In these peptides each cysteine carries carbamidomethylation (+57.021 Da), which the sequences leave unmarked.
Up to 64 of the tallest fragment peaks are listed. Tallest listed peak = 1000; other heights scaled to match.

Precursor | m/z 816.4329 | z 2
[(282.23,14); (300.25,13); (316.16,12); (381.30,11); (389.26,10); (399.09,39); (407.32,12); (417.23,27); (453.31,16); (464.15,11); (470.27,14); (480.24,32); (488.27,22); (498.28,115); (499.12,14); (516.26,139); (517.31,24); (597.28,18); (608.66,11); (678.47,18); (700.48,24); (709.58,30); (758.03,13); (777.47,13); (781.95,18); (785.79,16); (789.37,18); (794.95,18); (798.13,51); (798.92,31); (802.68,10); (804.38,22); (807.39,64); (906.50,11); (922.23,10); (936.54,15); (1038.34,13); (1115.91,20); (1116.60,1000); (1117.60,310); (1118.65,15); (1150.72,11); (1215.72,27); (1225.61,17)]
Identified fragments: 1116.60 is y10, 1117.60 is y10 isotope, 516.26 is b5, 498.28 is b5-H2O, 807.39 is precursor-H2O++, 399.09 is b4-H2O, 709.58 is y13++, 1215.72 is y11, 417.23 is b4, 517.31 is b5 isotope, 700.48 is y13-H2O++, 488.27 is a5, 499.12 is b5-H2O isotope
Best match: VDTTVPIEVTIGEMK [90%] / IDTSVPIEVTIGEMK [5%]
More than one peptide fits the precursor and some of the fragments.
Modified residues: none; Formula: C71H122N16O25S; Calculated monoisotopic mass: 1630.8488 Da; Backbone bonds with an ion: 3 of 14; Neutral mass: 1630.851 Da

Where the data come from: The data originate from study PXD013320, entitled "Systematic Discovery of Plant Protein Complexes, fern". The sample originates from Ceratopteris richardii. Conditions of this sample: run type: fraction series; material: frond extract; extract: native extract, size exclusion chromatography. Cleaved with trypsin. Spectrometer: Orbitrap Fusion. Expect fragment mass errors of up to 0.5 m/z.